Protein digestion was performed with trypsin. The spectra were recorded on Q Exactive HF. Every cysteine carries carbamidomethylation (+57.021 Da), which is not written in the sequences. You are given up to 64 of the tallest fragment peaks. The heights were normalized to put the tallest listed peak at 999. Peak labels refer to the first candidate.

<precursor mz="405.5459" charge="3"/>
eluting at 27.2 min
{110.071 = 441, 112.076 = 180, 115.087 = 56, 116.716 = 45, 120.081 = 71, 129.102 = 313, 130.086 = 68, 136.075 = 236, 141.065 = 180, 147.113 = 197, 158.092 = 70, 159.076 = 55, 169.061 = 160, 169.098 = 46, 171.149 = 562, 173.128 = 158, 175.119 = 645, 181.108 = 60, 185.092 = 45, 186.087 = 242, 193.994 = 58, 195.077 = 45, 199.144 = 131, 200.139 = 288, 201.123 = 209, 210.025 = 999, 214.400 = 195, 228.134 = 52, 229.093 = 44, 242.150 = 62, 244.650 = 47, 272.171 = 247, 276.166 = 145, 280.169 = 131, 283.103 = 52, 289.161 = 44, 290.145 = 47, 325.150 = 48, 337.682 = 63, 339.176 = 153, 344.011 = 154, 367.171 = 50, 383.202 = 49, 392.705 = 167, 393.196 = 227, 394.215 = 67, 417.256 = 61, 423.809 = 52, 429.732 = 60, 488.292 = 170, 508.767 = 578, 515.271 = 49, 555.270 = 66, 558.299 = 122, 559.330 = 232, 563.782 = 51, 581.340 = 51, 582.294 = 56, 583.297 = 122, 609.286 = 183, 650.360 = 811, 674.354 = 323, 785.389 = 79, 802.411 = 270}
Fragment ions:
  175.12 y1
  417.26 y3
  488.29 y4
  244.65 y4(2+)
  559.33 y5
  280.17 y5(2+)
  674.35 y6
  337.68 y6(2+)
  802.41 y7
  515.27 y9(2+)
  186.09 b2
  785.39 y7-17
  392.71 y7-18(2+)
  393.20 y7-17(2+)
  563.78 y10-17(2+)
  169.06 b2-17
  283.10 b3-17
  158.09 a2
Possible peptides:
1. ANNLQDAANKR - very high
Mods: none | Theoretical neutral mass: 1213.6163 Da | Precursor error: -0.4 ppm | Cleavages seen: 7 of 10 | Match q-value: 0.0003 | Precursor neutral mass: 1213.616 Da | Residues the ladder does not order: A1-N2, N3-L4, N9-K10